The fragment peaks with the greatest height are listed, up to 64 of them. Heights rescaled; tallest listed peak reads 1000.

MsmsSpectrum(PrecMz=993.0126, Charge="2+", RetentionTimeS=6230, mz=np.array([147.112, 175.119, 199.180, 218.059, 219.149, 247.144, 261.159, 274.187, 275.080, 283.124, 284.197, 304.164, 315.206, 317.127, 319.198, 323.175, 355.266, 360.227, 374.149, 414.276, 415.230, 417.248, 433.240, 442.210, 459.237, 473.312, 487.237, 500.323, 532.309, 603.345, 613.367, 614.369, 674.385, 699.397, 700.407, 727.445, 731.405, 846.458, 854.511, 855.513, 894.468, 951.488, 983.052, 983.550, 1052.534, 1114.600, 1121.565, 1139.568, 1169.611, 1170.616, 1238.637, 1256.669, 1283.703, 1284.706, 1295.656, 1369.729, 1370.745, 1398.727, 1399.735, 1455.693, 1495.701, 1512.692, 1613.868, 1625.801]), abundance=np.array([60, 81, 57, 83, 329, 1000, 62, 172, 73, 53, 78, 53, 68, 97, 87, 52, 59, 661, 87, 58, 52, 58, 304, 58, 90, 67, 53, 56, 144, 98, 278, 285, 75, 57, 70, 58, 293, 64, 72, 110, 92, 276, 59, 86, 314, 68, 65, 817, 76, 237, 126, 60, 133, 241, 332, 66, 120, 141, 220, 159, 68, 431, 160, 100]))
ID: VFLIGC[Carbamidomethyl]GVSTGYGAAVNTAK [almost certain, 99%]
Modifications: carbamidomethylation on C6; Chemical formula: C88H141N23O27S; Theoretical neutral mass: 1984.0088 Da; Precursor mass error: +0.9 ppm; Matched intensity: 60%; Bond coverage: 17 of 19; Source protein: Alcohol dehydrogenase 1-like (LOC115566408, A0A671WYC0); Protein's organism: Sparus aurata; Order not shown by the fragments: V1-F2, T18-A19
Fragment ions: {"y1+": 147.112, "internal GC[Carbamidomethyl]": 218.059, "a2+": 219.149, "b2+": 247.144, "internal FL": 261.159, "internal GC[Carbamidomethyl]G": 275.080, "internal LIG": 284.197, "internal C[Carbamidomethyl]GV": 317.127, "y3+": 319.198, "b3+": 360.227, "internal GC[Carbamidomethyl]GV": 374.149, "y4-H2O+": 415.230, "y4+": 433.240, "b4+": 473.312, "y5+": 532.309, "y6+": 603.345, "y7+": 674.385, "y8+": 731.405, "b8+": 846.458, "y9+": 894.468, "y10+": 951.488, "y11+": 1052.534, "y12-H2O+": 1121.565, "y12+": 1139.568, "y13+": 1238.637, "y14+": 1295.656, "y15+": 1455.693, "y17+": 1625.801}

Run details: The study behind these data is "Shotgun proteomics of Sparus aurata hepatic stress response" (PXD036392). Organism(s): Sparus aurata. The sample: material: liver; trial: net handling; time: 45 days. The protease here was trypsin. Note that the instrument was Q Exactive.